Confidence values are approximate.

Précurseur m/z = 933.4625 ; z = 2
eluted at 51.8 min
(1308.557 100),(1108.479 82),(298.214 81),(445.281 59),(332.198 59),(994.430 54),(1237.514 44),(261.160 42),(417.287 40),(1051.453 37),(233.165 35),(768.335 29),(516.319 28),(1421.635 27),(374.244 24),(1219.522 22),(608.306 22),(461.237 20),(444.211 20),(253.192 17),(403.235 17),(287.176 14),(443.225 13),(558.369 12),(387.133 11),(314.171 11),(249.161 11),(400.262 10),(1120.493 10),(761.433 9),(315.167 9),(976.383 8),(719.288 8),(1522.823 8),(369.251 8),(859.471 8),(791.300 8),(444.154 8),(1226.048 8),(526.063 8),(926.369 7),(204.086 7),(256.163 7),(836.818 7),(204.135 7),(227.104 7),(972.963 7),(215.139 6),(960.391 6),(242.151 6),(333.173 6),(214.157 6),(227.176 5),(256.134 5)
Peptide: IALFIAEGGPEC(cam)FQEK(cam)
Conf.: toss-up, 45%
Alternatives: IALFIAEGGPEC(cam)FQE(cam)K - long shot, 30%
These differ only in where the modification sits.
Observed mass: 1864.910 Da
Fragment annotation (best match):
| m/z | ion |
|---|---|
| 204.135 | y1 |
| 227.104 | PE internal |
| 233.165 | LF-CO internal |
| 261.160 | LF internal |
| 298.214 | b3 |
| 314.171 | IAE internal |
| 315.167 | y2-H2O |
| 332.198 | ALF internal |
| 333.173 | y2 |
| 374.244 | LFI internal |
| 387.133 | PEC(cam) internal |
| 417.287 | a4 |
| 443.225 | y3-H2O |
| 444.154 | GPEC(cam) internal |
| 444.211 | y3-NH3 |
| 445.281 | b4 |
| 461.237 | y3 |
| 558.369 | b5 |
| 608.306 | y4 |
| 768.335 | y5 |
| 791.300 | PEC(cam)FQE internal |
| 994.430 | y7 |
| 1051.453 | y8 |
| 1108.479 | y9 |
| 1219.522 | y10-H2O |
| 1237.514 | y10 |
| 1308.557 | y11 |
| 1421.635 | y12 |

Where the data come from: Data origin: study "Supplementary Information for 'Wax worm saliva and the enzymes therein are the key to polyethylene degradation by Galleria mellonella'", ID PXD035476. Source species: Galleria mellonella. Experimental condition: material: saliva; time: larva; medium: beeswax. The peptides result from digestion with trypsin. For these measurements the instrument was Q Exactive HF.